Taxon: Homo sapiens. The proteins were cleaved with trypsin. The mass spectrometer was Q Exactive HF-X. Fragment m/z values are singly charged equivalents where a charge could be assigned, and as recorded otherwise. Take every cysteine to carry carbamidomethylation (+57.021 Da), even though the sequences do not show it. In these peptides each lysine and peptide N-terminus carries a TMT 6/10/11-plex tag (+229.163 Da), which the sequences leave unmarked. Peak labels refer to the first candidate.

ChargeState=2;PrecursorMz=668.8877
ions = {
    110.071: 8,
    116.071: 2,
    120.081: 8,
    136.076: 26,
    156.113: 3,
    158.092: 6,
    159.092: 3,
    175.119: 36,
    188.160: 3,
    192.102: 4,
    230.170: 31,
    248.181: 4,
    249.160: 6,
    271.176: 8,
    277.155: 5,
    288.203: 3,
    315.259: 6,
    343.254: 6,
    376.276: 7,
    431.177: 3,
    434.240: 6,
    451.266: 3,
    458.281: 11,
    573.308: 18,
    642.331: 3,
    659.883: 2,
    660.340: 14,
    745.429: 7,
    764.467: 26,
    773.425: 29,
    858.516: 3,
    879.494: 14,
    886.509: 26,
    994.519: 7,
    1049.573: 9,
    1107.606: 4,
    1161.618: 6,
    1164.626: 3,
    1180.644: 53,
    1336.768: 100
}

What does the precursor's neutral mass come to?
It is 1335.761 Da, since (m/z − 1.00728) × 2 gives that value.

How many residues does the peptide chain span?
Residue count: 9.

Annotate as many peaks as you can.
y1 175.119; y2 288.203; y3 451.266; y6 764.467; y7 879.494; y8 994.519; b1 343.254; b2 458.281; b3 573.308; b4 660.340; b5 773.425; b6 886.509; b7 1049.573; y1-NH3 158.092; y2-NH3 271.176; y3-NH3 434.240; b4-H2O 642.331; a1 315.259; a5 745.429; a6 858.516; parent-H2O++ 659.883; parent 1336.768; int. LY-CO 249.160; int. LY 277.155; int. DDSL 431.177; imm. Y 136.076; intact tag 230.170

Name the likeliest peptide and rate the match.
LDDSLLYLR (99%)

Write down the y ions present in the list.
y1, y2, y3, y6, y7 and y8.

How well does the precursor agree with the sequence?
Theoretical m/z = 668.8873, thus error = +0.6 ppm.

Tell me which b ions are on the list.
b1, b2, b3, b4, b5, b6 and b7.